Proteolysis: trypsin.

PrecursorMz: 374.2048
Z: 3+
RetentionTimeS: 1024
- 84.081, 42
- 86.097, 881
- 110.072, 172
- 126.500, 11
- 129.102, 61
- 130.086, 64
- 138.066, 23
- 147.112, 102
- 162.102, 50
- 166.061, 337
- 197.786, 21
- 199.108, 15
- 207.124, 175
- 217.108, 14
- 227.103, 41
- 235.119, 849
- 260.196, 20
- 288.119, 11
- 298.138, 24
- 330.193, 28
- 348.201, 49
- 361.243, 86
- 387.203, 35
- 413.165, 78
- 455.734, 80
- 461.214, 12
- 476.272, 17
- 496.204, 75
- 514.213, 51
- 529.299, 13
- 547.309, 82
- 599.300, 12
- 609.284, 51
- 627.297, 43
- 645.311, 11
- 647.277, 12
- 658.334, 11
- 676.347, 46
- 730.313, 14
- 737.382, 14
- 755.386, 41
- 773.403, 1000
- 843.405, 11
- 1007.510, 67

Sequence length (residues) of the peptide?
10 residues long.

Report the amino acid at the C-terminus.
Lysine, symbol K.

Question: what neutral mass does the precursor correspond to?
It comes to 1119.593 Da, via (m/z − 1.00728) × 3.

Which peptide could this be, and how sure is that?
- LPHPEADTIK [almost certain]

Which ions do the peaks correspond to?
147.112 -> y1, 260.196 -> y2, 361.243 -> y3, 476.272 -> y4, 547.309 -> y5, 676.347 -> y6, 773.403 -> y7, 387.203 -> y7^2, 455.734 -> y8^2, 1007.510 -> y9, 348.201 -> b3, 129.102 -> y1-H2O, 130.086 -> y1-NH3, 529.299 -> y5-H2O, 658.334 -> y6-H2O, 755.386 -> y7-H2O, 330.193 -> b3-H2O, 843.405 -> b8-H2O, 199.108 -> internal-PE-CO, 207.124 -> internal-PH-CO, 227.103 -> internal-PE, 235.119 -> internal-PH, 288.119 -> internal-ADT, 298.138 -> internal-PEA, 413.165 -> internal-PEAD, 461.214 -> internal-PHPE, 514.213 -> internal-PEADT, 627.297 -> internal-PEADTI, 647.277 -> internal-PHPEAD, 84.081 -> imm K-NH3, 86.097 -> imm L/I, 110.072 -> imm H

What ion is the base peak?
m/z 773.403 is labelled y7, which refers to the last 7 residues (PEADTIK), charge 1+.